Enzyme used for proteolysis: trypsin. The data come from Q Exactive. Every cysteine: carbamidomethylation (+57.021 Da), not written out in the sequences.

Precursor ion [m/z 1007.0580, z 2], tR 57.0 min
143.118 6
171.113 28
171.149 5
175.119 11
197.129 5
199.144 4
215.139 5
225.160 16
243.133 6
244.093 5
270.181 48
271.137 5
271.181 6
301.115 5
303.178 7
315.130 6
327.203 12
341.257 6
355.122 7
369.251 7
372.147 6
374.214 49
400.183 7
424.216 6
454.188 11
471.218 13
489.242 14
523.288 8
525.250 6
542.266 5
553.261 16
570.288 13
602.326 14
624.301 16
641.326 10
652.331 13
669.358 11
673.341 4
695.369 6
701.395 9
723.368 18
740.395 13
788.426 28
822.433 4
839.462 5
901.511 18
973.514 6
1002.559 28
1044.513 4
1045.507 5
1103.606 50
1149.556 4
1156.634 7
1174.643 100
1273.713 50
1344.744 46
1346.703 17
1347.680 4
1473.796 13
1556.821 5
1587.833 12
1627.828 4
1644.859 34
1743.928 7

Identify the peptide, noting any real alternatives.
VAVVGNEAVATTLSVIDAGAR, probability 0.90

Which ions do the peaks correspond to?
143.118 is a2; 171.113 is b2; 171.149 is internal VV-CO; 175.119 is y1; 197.129 is internal TL-H2O; 199.144 is internal VV; 215.139 is internal TL; 244.093 is internal NE; 270.181 is b3; 301.115 is internal GNE; 303.178 is y3; 315.130 is internal NEA; 327.203 is internal AVVG; 341.257 is a4; 369.251 is b4; 374.214 is y4; 400.183 is internal VGNE; 489.242 is y5; 523.288 is b6-NH3; 602.326 is y6; 652.331 is b7-NH3; 669.358 is b7; 701.395 is y7; 723.368 is b8-NH3; 740.395 is b8; 788.426 is y8; 822.433 is b9-NH3; 839.462 is b9; 901.511 is y9; 1002.559 is y10; 1103.606 is y11; 1156.634 is y12-H2O; 1174.643 is y12; 1273.713 is y13; 1344.744 is y14; 1473.796 is y15; 1587.833 is y16; 1627.828 is y17-NH3; 1644.859 is y17; 1743.928 is y18

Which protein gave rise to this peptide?
SnoaL-like domain-containing protein (FRAAL4373, Q0RHL1), residues 92 to 112.

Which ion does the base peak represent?
m/z 1174.643 represents y12, namely the last 12 residues (ATTLSVIDAGAR), charge 1+.

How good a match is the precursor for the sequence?
m/z calculated: 1007.0524. Resulting error: +5.6 ppm.